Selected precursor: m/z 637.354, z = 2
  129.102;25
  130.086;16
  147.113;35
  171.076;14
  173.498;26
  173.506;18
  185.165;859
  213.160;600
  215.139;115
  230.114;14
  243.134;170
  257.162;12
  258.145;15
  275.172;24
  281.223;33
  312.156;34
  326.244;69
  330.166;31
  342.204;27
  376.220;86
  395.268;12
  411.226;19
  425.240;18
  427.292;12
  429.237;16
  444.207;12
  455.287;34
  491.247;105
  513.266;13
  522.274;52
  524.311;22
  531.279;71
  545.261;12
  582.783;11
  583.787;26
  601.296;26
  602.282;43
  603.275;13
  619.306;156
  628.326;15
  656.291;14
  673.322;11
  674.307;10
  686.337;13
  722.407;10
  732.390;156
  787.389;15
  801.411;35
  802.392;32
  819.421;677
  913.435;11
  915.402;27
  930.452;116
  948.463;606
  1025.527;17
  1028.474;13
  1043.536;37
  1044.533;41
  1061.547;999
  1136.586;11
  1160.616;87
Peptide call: IVIESLQDTQK, 99%
Modified residues: none | Elemental formula: C55H96N14O20 | Monoisotopic mass: 1272.6925 Da | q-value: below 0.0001 | Measured neutral mass: 1272.693 Da | Residues whose order the peaks leave open: none
Annotated peaks:
1061.547 → y(9)
185.165 → a(2)
819.421 → y(7)
948.463 → y(8)
213.160 → b(2)
243.134 → internal-IE
619.306 → y(5)
732.390 → y(6)
930.452 → y(8)-H2O
215.139 → internal-IE-CO
491.247 → y(4)
1160.616 → y(10)
376.220 → y(3)
531.279 → y(9)++
326.244 → b(3)
522.274 → y(9)-H2O++
602.282 → y(5)-NH3
1044.533 → y(9)-H2O 13C
1043.536 → y(9)-H2O
147.113 → y(1)
801.411 → y(7)-H2O
455.287 → b(4)
312.156 → internal-IES-H2O
802.392 → y(7)-NH3
330.166 → internal-IES
342.204 → internal-VIE
601.296 → y(5)-H2O
129.102 → y(1)-H2O
275.172 → y(2)
524.311 → b(5)-H2O
429.237 → internal-VIES
130.086 → y(1)-NH3
258.145 → y(2)-NH3
230.114 → internal-TQ
257.162 → y(2)-H2O
444.207 → internal-SLQD
427.292 → a(4)

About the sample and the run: Taxon: Sus scrofa. Experimental condition: material: vocal fold; treatment: decellularized. The enzyme used for digestion was trypsin. Note that the instrument was Orbitrap Fusion.